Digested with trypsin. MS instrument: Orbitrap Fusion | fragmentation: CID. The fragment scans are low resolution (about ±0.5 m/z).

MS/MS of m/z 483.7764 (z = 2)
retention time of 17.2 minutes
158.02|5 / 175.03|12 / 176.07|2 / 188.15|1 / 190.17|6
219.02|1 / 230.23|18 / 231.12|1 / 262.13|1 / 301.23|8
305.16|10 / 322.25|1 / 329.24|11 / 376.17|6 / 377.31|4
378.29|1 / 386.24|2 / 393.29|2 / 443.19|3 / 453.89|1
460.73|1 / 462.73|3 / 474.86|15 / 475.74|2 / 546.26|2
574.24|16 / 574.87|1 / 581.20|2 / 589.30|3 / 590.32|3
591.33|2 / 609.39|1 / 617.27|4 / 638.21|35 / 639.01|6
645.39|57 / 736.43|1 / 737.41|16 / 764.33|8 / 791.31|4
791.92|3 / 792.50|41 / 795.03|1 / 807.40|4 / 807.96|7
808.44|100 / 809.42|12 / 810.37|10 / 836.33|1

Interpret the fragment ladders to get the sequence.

The precursor sits at m/z 483.7764 with charge 2+, so the neutral mass is 965.538 Da.

Beginning at water plus a proton (19.018), read the y ions from the C-terminus:
y1 175.03: +156.01 = R
y? 581.20: +406.17 = a gap, not read here
y? 638.21: +57.01 = G
Taking the last y ion from MH+ leaves 328.34 = V with the terminal +229.16

b series, reading in from the N-terminus, initial value a proton (1.007):
b1 329.24: +328.23 = V with the terminal +229.16
b? 443.19: +113.95 = perhaps N, or G + G
b? 574.24: +131.05 = M
b? 645.39: +71.15 = A
b? 792.50: +147.11 = F
Gap between the last b ion and the whole peptide (MH+, less water): 156.03 = R

b 443.19 plus y 581.20 differs from the neutral mass plus two protons by 56.84 = G

The peptide assignment is [+229.1629]-VGGMAFR, for which the calculated mass is 965.532 Da.

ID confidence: secure
Interpreted peaks:
175.03	y1
581.20	y5
638.21	y6
329.24	b1
443.19	b3
574.24	b4
645.39	b5
792.50	b6
158.02	y1-NH3
305.16	y2-NH3
376.17	y3-NH3
301.23	a1
617.27	a5
764.33	a6
474.86	precursor-H2O^2